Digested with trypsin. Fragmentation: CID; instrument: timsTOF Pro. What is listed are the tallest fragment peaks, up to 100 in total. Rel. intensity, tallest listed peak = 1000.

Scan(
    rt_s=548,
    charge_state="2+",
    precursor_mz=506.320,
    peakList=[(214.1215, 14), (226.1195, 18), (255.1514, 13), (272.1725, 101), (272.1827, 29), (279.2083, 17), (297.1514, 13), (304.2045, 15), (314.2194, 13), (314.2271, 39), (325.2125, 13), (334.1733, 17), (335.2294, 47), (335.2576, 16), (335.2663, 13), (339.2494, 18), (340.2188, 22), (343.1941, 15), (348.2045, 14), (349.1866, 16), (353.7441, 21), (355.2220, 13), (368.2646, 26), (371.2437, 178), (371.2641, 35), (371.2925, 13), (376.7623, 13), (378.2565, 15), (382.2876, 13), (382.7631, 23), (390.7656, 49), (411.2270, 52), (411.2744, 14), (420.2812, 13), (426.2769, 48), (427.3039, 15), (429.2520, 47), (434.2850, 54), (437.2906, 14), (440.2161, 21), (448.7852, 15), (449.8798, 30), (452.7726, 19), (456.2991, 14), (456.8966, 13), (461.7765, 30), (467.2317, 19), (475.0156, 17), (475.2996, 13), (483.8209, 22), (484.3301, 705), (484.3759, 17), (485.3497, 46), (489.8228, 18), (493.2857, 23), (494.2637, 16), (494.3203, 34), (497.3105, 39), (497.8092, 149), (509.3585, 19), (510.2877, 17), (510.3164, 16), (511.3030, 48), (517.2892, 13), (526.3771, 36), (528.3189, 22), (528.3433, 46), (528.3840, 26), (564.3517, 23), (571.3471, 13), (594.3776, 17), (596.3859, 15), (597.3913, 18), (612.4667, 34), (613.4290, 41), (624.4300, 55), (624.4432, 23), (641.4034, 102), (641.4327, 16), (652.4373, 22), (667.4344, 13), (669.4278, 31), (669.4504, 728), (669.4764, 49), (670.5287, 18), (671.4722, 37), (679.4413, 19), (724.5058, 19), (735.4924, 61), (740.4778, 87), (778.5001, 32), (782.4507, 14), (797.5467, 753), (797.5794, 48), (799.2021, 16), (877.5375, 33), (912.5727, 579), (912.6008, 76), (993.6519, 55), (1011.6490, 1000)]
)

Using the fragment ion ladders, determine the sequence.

Precursor at m/z 506.320 and 2+, hence neutral mass 1010.625 Da.

y series | from C-terminus | start H2O + H+ (19.018):
y2 272.1725: +253.1547 = maybe P + R; order not shown
y3 371.2437: +99.0712 = V
y4 484.3301: +113.0864 = L/I
y5 669.4504: +185.1203 = K(+57.02)
y6 797.5467: +128.0963 = K
y7 912.5727: +115.0260 = D
Gap between the last y ion and the whole peptide (MH+): 99.06 = V

b series, read from the N-terminus, beginning at a proton (1.007):
b 343.1941: +342.1868 = maybe R + W; order not shown
b 528.3189: +185.1248 = K(+57.02)
b 641.4034: +113.0845 = L/I
b 740.4778: +99.0744 = V
The last b ion falls 253.14 short of MH+ minus water, which corresponds to maybe P + R; order not shown

Sequence with mass gaps: VDKK(+57.02)LV[gap 253.1547]. Read L as L or I.

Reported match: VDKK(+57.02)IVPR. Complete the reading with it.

PR weighs 253.154, for the gap of 253.1547.
Total: 1010.624 Da calculated, 1010.625 Da from the precursor.

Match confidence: 90%
Peak assignments: 255.1514 -> y2-NH3; 272.1725 -> y2; 314.2194 -> KK(+57.02) internal; 335.2294 -> y5++; 343.1941 -> b3; 371.2437 -> y3; 390.7656 -> y6-NH3++; 429.2520 -> DKK(+57.02) internal; 484.3301 -> y4; 497.3105 -> prec-H2O++; 497.8092 -> prec-NH3++; 510.3164 -> b4-H2O; 511.3030 -> b4-NH3; 526.3771 -> KK(+57.02)IV internal; 528.3189 -> b4; 641.4034 -> b5; 669.4504 -> y5; 740.4778 -> b6; 797.5467 -> y6; 912.5727 -> y7; 1011.6490 -> prec